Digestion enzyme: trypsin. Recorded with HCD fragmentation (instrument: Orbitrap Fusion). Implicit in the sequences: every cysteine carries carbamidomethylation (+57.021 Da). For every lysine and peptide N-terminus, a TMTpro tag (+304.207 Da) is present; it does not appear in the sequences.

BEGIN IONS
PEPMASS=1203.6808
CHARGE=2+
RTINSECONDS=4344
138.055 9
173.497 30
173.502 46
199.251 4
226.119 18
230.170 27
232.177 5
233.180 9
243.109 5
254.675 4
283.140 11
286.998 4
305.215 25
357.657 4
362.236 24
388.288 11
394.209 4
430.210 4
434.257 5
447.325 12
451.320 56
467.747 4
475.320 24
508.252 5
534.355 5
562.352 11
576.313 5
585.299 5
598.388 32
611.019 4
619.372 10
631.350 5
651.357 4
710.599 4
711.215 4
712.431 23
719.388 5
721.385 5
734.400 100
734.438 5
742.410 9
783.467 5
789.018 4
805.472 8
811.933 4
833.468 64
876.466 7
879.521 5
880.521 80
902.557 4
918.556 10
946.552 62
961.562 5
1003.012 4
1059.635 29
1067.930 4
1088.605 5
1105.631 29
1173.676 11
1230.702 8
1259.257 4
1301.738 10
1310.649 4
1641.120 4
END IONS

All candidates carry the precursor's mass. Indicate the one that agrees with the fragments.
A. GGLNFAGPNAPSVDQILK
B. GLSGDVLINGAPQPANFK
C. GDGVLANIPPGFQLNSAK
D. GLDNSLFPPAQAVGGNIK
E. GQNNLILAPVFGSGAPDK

Option B.

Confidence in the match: 99%
Fragment assignments: 226.119 -> internal-PQ, 243.109 -> internal-NGA, 283.140 -> internal-PAN, 305.215 -> cleaved tag, 362.236 -> b1, 394.209 -> internal-APQP, 430.210 -> internal-PANF, 447.325 -> a2, 451.320 -> y1, 475.320 -> b2, 508.252 -> internal-PQPAN, 534.355 -> a3, 562.352 -> b3, 598.388 -> y2, 619.372 -> b4, 712.431 -> y3, 734.400 -> b5, 783.467 -> y4, 805.472 -> a6, 833.468 -> b6, 880.521 -> y5, 918.556 -> a7, 946.552 -> b7, 1059.635 -> b8, 1088.605 -> y7-NH3, 1105.631 -> y7, 1173.676 -> b9, 1230.702 -> b10, 1301.738 -> b11